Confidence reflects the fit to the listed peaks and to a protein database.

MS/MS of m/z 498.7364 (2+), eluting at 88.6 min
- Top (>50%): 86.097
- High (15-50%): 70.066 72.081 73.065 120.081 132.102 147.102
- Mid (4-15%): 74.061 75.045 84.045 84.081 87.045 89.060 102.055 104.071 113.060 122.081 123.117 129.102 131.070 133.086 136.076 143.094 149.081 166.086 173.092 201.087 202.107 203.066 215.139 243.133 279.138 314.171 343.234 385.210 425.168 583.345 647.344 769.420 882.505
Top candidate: SDFPLSAM(ox)L [very high, 98%]
PTMs: oxidation on M8
Matched intensity: 44%
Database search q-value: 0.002
Protein's organism: Homo sapiens
Neutral mass: 995.458 Da
Peak assignments:
70.066  imm(P)
86.097  imm(L/I)
120.081  imm(F)
132.102  y1+
203.066  b2+
215.139  y2-CH4SO+
279.138  y2+
583.345  y6-CH4SO+
647.344  y6+

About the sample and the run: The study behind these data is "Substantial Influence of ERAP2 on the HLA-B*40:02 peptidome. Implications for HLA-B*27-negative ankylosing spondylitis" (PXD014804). Species sampled: Homo sapiens. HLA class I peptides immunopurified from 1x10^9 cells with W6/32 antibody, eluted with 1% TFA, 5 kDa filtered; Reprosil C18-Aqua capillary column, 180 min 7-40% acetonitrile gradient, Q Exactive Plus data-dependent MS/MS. Digestion protocol: none (no protease). The fragments were produced by HCD.